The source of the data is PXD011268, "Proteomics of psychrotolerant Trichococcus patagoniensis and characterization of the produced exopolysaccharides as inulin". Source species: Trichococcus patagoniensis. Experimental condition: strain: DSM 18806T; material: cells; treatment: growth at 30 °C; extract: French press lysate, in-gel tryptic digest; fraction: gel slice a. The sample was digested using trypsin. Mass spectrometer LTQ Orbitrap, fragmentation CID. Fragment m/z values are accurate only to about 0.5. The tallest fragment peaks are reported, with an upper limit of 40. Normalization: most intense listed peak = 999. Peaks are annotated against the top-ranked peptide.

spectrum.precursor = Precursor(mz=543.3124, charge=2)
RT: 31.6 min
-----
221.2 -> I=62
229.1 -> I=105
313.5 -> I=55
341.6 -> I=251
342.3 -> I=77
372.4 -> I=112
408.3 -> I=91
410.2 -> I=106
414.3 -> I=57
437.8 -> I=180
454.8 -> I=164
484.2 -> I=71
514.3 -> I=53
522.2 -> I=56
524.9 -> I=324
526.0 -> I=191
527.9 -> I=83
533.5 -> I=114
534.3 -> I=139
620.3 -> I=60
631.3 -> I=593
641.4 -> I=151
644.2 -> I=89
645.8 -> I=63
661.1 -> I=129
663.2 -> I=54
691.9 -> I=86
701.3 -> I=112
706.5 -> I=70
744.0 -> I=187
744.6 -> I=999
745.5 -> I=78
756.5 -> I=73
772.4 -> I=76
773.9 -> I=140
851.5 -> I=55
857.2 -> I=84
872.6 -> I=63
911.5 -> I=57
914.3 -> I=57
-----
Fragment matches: y5 = 631.3, y6 = 744.6, b3 = 229.1, b4 = 342.3, b9 = 911.5, y6 isotope = 745.5
Top candidate: NGGILPM(+15.99)VIR (near certain, 99%)
Elemental formula: C47H84N14O13S
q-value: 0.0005
Protein match: Aconitate hydratase (C8U37_101223, A0A2T5IRD3)
Location: 887-896
Measured neutral mass: 1084.610 Da
Order taken from the database: N1-G3, P6-I9